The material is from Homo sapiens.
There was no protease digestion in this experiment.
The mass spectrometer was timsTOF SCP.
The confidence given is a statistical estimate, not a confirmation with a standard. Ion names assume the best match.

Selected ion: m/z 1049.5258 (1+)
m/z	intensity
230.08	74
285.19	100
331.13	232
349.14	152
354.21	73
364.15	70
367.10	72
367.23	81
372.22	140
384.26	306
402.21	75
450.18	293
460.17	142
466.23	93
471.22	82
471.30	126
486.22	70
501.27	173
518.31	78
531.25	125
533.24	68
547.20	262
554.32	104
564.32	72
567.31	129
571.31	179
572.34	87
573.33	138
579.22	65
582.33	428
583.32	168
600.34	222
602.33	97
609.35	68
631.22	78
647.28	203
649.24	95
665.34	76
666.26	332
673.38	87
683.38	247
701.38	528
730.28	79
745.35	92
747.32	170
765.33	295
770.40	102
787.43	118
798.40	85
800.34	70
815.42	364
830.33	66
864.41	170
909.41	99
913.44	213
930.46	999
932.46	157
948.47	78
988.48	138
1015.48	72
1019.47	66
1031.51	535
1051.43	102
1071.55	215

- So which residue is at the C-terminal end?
  T (threonine).

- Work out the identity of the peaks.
  y3	349.14
y4	450.18
y5	579.22
y6	666.26
y7	765.33
y8	864.41
b3	285.19
b4	384.26
b5	471.30
b6	600.34
b7	701.38
b8	815.42
b9	930.46
y3-H2O	331.13
y6-NH3	649.24
y7-H2O	747.32
b6-H2O	582.33
b6-NH3	583.32
b7-H2O	683.38
b8-NH3	798.40
b9-NH3	913.44
a6	572.34
a8	787.43
p-H2O	1031.51
internal ND	230.08
internal ETND	460.17

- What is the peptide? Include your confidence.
  GKVVSETNDT (confidence 0.99)

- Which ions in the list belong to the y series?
  y3, y4, y5, y6, y7 and y8.

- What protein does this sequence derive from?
  Keratin, type I cytoskeletal 18 (KRT18, P05783), residues 416 to 425.